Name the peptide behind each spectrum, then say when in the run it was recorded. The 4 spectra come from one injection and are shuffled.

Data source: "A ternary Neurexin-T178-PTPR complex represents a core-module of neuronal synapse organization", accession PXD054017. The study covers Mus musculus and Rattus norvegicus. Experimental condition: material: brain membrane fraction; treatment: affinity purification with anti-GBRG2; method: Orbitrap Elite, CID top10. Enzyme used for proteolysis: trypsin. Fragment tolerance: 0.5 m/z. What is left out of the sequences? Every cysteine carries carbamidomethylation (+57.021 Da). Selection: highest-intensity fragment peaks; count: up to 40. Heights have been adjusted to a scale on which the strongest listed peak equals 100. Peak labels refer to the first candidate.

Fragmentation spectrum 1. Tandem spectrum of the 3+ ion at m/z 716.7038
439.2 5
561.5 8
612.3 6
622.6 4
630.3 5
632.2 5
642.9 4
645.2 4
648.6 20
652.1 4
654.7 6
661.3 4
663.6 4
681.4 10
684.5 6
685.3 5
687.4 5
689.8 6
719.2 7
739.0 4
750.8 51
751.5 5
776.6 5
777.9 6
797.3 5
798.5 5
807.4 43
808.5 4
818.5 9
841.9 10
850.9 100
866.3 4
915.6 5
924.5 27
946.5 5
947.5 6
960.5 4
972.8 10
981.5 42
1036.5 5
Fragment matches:
632.2,y6
818.5,y8
946.5,y9
652.1,y12 2+
750.8,y14 2+
807.4,y15 2+
850.9,y16 2+
924.5,y17 2+
981.5,y18 2+
648.6,b6
960.5,b9
841.9,y16-H2O 2+
972.8,y18-H2O 2+
Proposed peptides: {"SVNFSLTPNEIKVSAEGEAR": 0.99}
Recorded at 54.4 min

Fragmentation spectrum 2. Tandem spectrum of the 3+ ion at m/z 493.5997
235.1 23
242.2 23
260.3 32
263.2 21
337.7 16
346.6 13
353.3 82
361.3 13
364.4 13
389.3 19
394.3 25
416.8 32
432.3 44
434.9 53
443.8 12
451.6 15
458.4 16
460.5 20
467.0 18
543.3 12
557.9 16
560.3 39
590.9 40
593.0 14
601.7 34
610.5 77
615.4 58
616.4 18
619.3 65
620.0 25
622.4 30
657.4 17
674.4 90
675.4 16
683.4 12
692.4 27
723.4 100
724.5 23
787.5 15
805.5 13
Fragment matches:
260.3,y2
432.3,y4
560.3,y5
674.4,y6
787.5,y7
619.3,y11 2+
683.4,y12 2+
242.2,b2
692.4,b6
346.6,b6 2+
805.5,b7
460.5,b8 2+
610.5,b11 2+
543.3,y5-NH3
657.4,y6-NH3
337.7,y6 2+ or b6-H2O 2+
394.3,y7 2+ or b7-H2O 2+
675.4,y6 iso1
Proposed peptides: {"LKYGTELNQGDLK": 0.99}
Recorded at 36.1 min

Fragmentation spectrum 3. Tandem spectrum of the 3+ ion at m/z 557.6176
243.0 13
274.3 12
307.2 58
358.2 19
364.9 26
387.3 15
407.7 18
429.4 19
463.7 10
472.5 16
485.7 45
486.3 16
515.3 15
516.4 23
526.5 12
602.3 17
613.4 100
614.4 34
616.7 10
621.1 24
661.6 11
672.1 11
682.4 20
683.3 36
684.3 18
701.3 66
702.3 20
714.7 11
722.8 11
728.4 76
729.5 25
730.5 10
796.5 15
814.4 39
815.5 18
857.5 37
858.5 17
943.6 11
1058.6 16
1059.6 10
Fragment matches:
274.3,y2
387.3,y3
516.4,y4
613.4,y5
307.2,y5 2+
728.4,y6
364.9,y6 2+
857.5,y7
429.4,y7 2+
485.7,y8 2+
515.3,b4
602.3,b5
701.3,b6
814.4,b7
407.7,b7 2+
943.6,b8
472.5,b8 2+
1058.6,b9
526.5,y9-H2O 2+
683.3,b6-H2O
796.5,b7-H2O
358.2,a3
614.4,y5 iso1
702.3,b6 iso1
729.5,y6 iso1
815.5,b7 iso1
858.5,y7 iso1
1059.6,b9 iso1
Proposed peptides: {"WAQESVIEDPELVR": 0.99}
Recorded at 54.9 min

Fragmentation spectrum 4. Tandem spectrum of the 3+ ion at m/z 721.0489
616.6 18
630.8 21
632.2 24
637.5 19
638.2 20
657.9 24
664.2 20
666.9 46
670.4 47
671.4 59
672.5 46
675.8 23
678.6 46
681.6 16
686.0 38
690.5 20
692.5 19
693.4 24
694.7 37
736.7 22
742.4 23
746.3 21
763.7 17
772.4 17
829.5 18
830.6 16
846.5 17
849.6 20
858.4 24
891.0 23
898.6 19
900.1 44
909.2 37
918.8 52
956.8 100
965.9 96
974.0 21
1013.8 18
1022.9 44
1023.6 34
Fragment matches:
671.4,y6
742.4,y7
829.5,y8
772.4,b7
616.6,b11 2+
666.9,b12 2+
746.3,b14 2+
858.4,b16 2+
909.2,b17 2+
965.9,b18 2+
1022.9,b19 2+
849.6,b16-H2O 2+
Proposed peptides: {"KFTPNPSAIFQTSAPQTLNV": 0.99}
Recorded at 65.7 min